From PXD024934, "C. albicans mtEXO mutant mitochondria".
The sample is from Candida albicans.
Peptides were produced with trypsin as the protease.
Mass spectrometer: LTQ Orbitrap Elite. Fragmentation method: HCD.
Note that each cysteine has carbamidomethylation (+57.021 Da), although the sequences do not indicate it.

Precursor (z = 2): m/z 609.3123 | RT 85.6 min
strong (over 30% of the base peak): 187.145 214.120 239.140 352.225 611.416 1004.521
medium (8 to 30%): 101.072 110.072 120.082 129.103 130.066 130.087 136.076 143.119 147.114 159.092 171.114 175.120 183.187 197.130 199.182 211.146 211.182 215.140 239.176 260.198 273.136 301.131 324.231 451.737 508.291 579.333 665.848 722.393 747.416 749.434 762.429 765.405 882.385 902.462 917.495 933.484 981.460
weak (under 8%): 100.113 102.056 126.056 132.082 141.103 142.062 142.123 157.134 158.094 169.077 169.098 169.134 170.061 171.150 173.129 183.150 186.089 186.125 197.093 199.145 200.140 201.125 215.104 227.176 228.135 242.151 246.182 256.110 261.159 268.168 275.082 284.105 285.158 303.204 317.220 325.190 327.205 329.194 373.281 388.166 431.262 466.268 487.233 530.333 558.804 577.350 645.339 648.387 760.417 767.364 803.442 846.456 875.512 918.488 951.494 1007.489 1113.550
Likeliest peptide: NWNCLVNAVK (prob. 90%)
Mods: only the fixed ones; Chemical formula: C53H84N16O15S; Calculated monoisotopic mass: 1216.6023 Da; Mass error: +6.4 ppm; Backbone bonds with an ion: 7 of 9; From protein: MHD domain-containing protein (CAALFM_C400420CA, A0A1D8PL12); Residues: 81-90; Species: Candida albicans; Measured neutral mass: 1216.610 Da
Matched peaks: 147.114 y1, 246.182 y2, 317.220 y3, 431.262 y4, 530.333 y5, 803.442 y7, 917.495 y8, 301.131 b2, 129.103 y1-H2O, 130.087 y1-NH3, 284.105 b2-NH3, 273.136 a2, 159.092 imm W